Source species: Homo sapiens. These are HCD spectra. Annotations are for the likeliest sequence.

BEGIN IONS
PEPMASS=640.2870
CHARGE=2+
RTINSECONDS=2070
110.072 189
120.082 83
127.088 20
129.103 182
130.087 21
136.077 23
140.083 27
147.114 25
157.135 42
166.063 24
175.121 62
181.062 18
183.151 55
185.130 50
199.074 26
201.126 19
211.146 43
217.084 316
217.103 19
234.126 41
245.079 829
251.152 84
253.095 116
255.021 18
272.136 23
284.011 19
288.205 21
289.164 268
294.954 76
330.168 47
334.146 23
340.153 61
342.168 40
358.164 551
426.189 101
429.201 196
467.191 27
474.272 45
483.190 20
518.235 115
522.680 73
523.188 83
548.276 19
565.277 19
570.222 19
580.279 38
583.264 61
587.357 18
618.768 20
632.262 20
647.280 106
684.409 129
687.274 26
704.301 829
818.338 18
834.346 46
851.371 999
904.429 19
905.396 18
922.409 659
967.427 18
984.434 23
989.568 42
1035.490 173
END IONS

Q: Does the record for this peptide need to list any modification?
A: No modifications to list.

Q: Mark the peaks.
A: 120.08 imm. F | 157.14 internal LA-28 | 175.12 y1 | 185.13 internal LA | 217.08 a2 | 245.08 b2 | 272.14 y2-17 | 289.16 y2 | 330.17 a3 | 340.15 b3-18 | 358.16 b3 | 426.19 y7(2+) | 429.20 b4 | 518.24 y4 | 647.28 y5 | 687.27 y6-17 | 704.30 y6 | 834.35 y7-17 | 851.37 y7 | 922.41 y8 | 1035.49 y9

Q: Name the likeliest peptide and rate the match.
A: DELAFGENDNR
Estimated confidence: 99%
Other contenders: nothing close

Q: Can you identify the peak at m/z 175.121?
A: The ion y1 gives the peak at m/z 175.121; it corresponds to the last residue (R), charge 1+.

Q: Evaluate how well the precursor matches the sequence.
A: The deviation from the calculated m/z of 640.2811 is +9.2 ppm.

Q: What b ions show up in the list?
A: b2, b3 and b4.